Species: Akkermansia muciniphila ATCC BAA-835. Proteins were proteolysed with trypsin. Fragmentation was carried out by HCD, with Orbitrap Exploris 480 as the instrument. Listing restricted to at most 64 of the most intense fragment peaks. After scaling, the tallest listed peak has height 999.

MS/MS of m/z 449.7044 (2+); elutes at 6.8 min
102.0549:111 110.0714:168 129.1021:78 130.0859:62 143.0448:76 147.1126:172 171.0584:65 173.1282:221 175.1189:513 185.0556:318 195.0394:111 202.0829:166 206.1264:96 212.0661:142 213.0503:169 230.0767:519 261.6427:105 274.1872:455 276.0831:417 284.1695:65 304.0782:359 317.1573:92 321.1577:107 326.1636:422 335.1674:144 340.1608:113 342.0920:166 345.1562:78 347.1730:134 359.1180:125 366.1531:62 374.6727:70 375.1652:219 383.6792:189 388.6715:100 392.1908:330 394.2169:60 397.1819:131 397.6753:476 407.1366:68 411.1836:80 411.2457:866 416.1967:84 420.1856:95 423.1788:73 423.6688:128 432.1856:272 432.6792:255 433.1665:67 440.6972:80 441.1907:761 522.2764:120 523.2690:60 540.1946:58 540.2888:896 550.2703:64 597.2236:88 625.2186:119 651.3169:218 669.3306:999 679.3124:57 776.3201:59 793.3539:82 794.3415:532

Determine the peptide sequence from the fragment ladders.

Taking the precursor at m/z 449.7044 with its charge of 2+, we get a neutral mass of 897.394 Da.

y ions in order from the C-terminus, measured from water plus a proton (19.018):
y1 175.1189: +156.1011 = R
y2 274.1872: +99.0683 = V
y3 411.2457: +137.0585 = H
y4 540.2888: +129.0431 = E
y5 669.3306: +129.0418 = E
From the end of the y ladder to the whole peptide (MH+): 229.07 = a gap consistent with D + N

Here is the b series, read from the N-terminus and starting from a proton (1.007):
b2 230.0767: +229.0694 = a gap consistent with D + N
b3 359.1180: +129.0413 = E
b5 625.2186: +266.1006 = a gap consistent with E + H
From the final b ion to the whole peptide (MH+ minus water): 255.17 = a gap consistent with R + V

These steps get as far as <229.0694>EEHVR, leaving the gaps open.

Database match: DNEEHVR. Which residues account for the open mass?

229.0694 = DN (calculated 229.070)
Peptide mass: 897.394 Da (calculated).

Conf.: secure
Assigned peaks:
175.1189 → y1
274.1872 → y2
411.2457 → y3
540.2888 → y4
669.3306 → y5
335.1674 → y5++
392.1908 → y6++
230.0767 → b2
359.1180 → b3
625.2186 → b5
394.2169 → y3-NH3
522.2764 → y4-H2O
261.6427 → y4-H2O++
651.3169 → y5-H2O
326.1636 → y5-H2O++
383.6792 → y6-NH3++
212.0661 → b2-H2O
213.0503 → b2-NH3
342.0920 → b3-NH3
202.0829 → a2
597.2236 → a5
440.6972 → p-H2O++
441.1907 → p-NH3++
102.0549 → immonium E
110.0714 → immonium H